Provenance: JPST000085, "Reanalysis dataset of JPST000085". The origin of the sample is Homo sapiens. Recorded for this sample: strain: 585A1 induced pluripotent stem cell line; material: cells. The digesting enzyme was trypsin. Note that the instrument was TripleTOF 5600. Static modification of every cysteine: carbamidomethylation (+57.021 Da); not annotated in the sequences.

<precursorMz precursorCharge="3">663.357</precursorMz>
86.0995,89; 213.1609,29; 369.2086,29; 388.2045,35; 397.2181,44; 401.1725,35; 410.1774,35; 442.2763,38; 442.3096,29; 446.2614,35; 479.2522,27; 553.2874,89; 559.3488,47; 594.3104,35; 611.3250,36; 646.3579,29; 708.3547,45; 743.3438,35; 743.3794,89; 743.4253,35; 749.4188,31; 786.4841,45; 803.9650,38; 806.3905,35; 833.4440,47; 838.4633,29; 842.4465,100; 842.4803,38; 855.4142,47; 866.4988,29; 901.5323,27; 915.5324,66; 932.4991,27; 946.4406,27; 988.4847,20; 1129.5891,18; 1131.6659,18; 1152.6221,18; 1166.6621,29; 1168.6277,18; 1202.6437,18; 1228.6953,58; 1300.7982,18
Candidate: YSIPDLAVDVEQVIGLEK
Confidence: 90%
Mods: none | Formula: C90H146N20O30 | Share of listed intensity explained: 21% | Bond coverage: 6 of 17 | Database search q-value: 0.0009 | Taxon: Homo sapiens
Assignments: 446.2614 (y4), 559.3488 (y5), 786.4841 (y7), 915.5324 (y8), 1129.5891 (y10), 1228.6953 (y11), 86.0995 (Imm-L/I)